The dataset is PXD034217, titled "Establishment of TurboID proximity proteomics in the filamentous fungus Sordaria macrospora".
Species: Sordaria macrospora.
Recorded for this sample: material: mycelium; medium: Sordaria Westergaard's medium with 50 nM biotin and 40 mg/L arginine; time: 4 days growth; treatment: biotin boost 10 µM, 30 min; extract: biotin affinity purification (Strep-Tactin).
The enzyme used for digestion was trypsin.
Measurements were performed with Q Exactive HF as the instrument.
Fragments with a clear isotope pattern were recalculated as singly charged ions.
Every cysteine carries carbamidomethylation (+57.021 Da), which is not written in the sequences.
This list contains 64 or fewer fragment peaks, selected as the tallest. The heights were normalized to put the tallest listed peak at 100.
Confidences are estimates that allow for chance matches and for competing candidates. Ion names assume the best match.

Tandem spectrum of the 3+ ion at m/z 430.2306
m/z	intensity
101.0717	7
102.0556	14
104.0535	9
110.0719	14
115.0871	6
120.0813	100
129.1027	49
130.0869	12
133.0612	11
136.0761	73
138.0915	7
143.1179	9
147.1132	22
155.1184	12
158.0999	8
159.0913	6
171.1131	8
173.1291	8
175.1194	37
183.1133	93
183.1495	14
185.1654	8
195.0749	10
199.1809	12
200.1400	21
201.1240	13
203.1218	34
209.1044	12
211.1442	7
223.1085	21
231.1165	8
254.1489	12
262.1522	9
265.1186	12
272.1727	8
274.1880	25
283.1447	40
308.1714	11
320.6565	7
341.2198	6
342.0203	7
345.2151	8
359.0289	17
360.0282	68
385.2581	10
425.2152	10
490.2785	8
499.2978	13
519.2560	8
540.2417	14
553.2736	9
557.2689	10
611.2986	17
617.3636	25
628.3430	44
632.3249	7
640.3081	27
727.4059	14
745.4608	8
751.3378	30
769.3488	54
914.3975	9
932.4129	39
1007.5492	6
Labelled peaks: 101.0717 is imm(Q), 102.0556 is imm(E), 110.0719 is imm(H), 136.0761 is imm(Y), 175.1194 is y1, 209.1044 is b2, 262.1522 is y2, 308.1714 is b3, 425.2152 is y3, 490.2785 is b5-H2O, 553.2736 is y4
Rank 1: AHVLSVEQYSR
Match confidence: probable, 90%
Mods: none
Elemental formula: C56H89N17O18
Calculated mass: 1287.6571 Da
Precursor error: +9.9 ppm
Observed mass: 1287.670 Da
Stretches of unproven order: A1-H2, L4-E7